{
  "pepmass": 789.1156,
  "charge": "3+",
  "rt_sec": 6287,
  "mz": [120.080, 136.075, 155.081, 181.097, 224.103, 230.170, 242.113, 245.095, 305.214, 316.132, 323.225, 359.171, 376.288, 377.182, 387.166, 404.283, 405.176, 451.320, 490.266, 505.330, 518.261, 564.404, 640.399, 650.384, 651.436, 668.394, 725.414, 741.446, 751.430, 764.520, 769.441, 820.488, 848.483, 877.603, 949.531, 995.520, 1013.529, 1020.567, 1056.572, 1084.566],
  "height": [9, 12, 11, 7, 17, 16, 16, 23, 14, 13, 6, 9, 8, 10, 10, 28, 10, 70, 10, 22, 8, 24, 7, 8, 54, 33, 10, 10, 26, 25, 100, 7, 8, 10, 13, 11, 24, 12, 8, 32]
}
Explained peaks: b4+ at 769.441 | y1+ at 451.320 | y3+ at 651.436 | b3+ at 668.394 | b7+ at 1084.566 | b1+ at 404.283 | b4-H2O+ at 751.430 | y4+ at 764.520 | y2+ at 564.404 | b6+ at 1013.529 | internal PM(ox) at 245.095 | b2+ at 505.330 | internal PGS-H2O at 224.103 | internal PGS at 242.113 | cleaved tag at 305.214 | internal PM(ox)A at 316.132 | b6-CH4SO+ at 949.531 | Y immonium at 136.075 | b7-CH4SO+ at 1020.567 | internal PG at 155.081 | b6-H2O+ at 995.520 | y5+ at 877.603 | a4+ at 741.446 | internal PGSY at 405.176 | b5-H2O+ at 848.483 | internal PGSYL at 518.261 | b3-H2O+ at 650.384 | a7+ at 1056.572 | a1+ at 376.288 | a3+ at 640.399
What it could be:
#1 (tmtpro)-VTYTPM(ox)APGSYLISIK(tmtpro), probability 99%
PTMs: a TMTpro tag on the N-terminus, oxidation on M6 and a TMTpro tag on K16 | Elemental formula: C97[13C]14H179N19[15N]4O30S | Theoretical neutral mass: 2364.3260 Da | Error: -0.4 ppm | Bonds covered: 11 of 15 | Protein: Filamin-A (Flna, Q8BTM8) | Position in protein: 2485-2500 | Measured neutral mass: 2364.325 Da

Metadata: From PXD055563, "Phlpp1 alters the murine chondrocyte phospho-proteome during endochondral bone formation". Species: Mus musculus. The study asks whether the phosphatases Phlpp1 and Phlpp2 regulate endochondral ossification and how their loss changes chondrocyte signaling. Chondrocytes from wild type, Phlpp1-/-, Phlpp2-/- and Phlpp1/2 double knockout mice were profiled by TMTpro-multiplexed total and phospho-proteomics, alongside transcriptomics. Sample details: material: chondrocytes; extract: total protein (unenriched); fraction: 07. The sample was digested using trypsin. The instrument used was Orbitrap Fusion Lumos.